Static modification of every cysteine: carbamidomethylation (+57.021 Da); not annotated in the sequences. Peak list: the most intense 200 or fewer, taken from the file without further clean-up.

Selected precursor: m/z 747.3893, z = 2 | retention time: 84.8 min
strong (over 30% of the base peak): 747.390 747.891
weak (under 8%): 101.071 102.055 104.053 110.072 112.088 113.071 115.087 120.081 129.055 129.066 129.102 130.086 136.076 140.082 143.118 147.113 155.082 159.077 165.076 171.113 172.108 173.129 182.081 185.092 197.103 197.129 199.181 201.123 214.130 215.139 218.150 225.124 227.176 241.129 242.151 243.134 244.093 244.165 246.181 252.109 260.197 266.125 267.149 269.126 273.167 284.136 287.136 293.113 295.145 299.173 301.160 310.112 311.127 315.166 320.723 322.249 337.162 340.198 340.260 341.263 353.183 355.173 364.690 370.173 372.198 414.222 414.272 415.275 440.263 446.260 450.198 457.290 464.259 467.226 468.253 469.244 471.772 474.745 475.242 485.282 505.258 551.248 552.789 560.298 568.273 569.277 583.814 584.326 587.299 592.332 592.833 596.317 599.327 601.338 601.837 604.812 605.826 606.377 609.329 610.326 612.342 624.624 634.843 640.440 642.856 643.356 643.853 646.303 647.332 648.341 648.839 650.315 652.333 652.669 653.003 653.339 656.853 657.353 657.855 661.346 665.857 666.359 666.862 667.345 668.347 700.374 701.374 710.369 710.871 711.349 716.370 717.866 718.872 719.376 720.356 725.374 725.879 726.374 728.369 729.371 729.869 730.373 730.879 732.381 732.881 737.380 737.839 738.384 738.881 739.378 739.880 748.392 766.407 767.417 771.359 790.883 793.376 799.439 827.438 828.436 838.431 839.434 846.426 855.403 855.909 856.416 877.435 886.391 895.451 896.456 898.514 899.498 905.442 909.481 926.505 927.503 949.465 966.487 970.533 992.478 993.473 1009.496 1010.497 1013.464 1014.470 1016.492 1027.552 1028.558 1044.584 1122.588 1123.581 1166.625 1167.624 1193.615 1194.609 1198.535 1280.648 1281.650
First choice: GRSAINEVVTREY
Estimated confidence: secure
Other contenders: nothing close
Calculated mass: 1492.7634 Da; Precursor mass error: +0.4 ppm; Matched intensity: 84%; Protein: Large ribosomal subunit protein eL31 (RPL31, P62899); Location: 13-25; Order not fixed by the main ion series: G1-R2
What each peak is: y1 = 182.08 | y2 = 311.13 | y3 = 467.23 | y4 = 568.27 | y5 = 667.35 | y6 = 766.41 | y7 = 895.45 | y8 = 1009.50 | y9 = 1122.59 | y10 = 1193.62 | y11 = 1280.65 | b2 = 214.13 | b3 = 301.16 | b4 = 372.20 | b5 = 485.28 | b6 = 599.33 | b7 = 728.37 | b7^2 = 364.69 | b8 = 827.44 | b8^2 = 414.22 | b9 = 926.51 | b10 = 1027.55 | b11^2 = 592.33 | b12^2 = 656.85 | y2-H2O = 293.11 | y3-NH3 = 450.20 | y4-NH3 = 551.25 | y5-NH3 = 650.32 | y7-H2O = 877.44 | y9-H2O^2 = 552.79 | b2-NH3 = 197.10 | b3-NH3 = 284.14 | b4-NH3 = 355.17 | b5-NH3 = 468.25 | b7-NH3 = 711.35 | b9-NH3 = 909.48 | b11-NH3 = 1166.63 | b11-NH3^2 = 583.81 | b12-NH3^2 = 648.34 | a3 = 273.17 | a5 = 457.29 | a7 = 700.37 | a8 = 799.44 | a9 = 898.51 | prec-H2O^2 = 738.38 | prec-NH3^2 = 738.88 | prec^2 = 747.39 | int SA = 159.08 | int VT-CO = 173.13 | int VT = 201.12 | int NE = 244.09 | int AIN = 299.17 | immonium E = 102.06 | immonium R-NH3 = 112.09 | immonium Y = 136.08 | y4+i = 569.28 | b11^2+i = 592.83 | b12-NH3^2+i = 648.84 | b12^2+i = 657.35 | b12^2+2i = 657.86 | y5+i = 668.35 | a7+i = 701.37 | b7+i = 729.37 | prec-NH3^2+i = 739.38 | prec-NH3^2+2i = 739.88 | prec^2+i = 747.89 | prec^2+2i = 748.39 | y6+i = 767.42 | b8+i = 828.44 | y7+i = 896.46 | b9+i = 927.50 | y8+i = 1010.50 | b10+i = 1028.56 | y9+i = 1123.58 | b11-NH3+i = 1167.62 | y10+i = 1194.61 | y11+i = 1281.65

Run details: The sample was prepared from Homo sapiens. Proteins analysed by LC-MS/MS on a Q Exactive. Sample conditions: method: Q Exactive, LC-MS/MS. For these spectra the fragmentation method was HCD.